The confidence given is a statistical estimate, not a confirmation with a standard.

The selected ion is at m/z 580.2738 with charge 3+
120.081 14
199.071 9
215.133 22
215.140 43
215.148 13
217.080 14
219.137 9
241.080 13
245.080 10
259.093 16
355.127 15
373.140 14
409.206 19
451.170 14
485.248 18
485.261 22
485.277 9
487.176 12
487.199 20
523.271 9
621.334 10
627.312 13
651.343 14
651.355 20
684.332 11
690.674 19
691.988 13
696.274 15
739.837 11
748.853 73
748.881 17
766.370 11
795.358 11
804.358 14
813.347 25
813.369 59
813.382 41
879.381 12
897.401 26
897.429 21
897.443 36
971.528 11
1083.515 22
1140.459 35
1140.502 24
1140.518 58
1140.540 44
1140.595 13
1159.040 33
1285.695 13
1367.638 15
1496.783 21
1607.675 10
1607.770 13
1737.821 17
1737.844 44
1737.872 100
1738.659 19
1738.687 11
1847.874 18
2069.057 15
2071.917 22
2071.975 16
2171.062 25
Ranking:
1. IEENIGWMDKNFDK (99%)
Chemical formula: C77H115N19O25S
Calculated monoisotopic mass: 1737.8032 Da
Mass error: -2.1 ppm
Matched intensity: 28%
Bonds covered: 9 of 13
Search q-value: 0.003
From protein: Endoplasmic reticulum aminopeptidase 1 (ERAP1, Q9NZ08)
Protein positions: 915-928
Species: Homo sapiens
Observed mass: 1737.800 Da
Order not shown by the fragments: G6-W7, K10-N11, F12-K14
Assignments: y12++ at 748.853; y13++ at 813.369; y9 at 1140.518; a2 at 215.140; y7 at 897.401; y3 at 409.206; y11 at 1367.638; y13-H2O++ at 804.358; imm(F) at 120.081; y5 at 651.343; y10++ at 627.312; y6 at 766.370; y12-H2O++ at 739.837; y11++ at 684.332

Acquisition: The sample is from Homo sapiens. Experimental condition: run type: fraction series; strain: IHW09004; material: HLA-homozygous B lymphoblastoid cells; medium: RPMI with 15% fetal bovine serum and sodium pyruvate; extract: HLA-DQ-bound peptides (SPVL3 antibody affinity eluate); fraction: RP-HPLC fraction 21. The workflow contained no protease digestion step. Note that the instrument was TripleTOF 5600.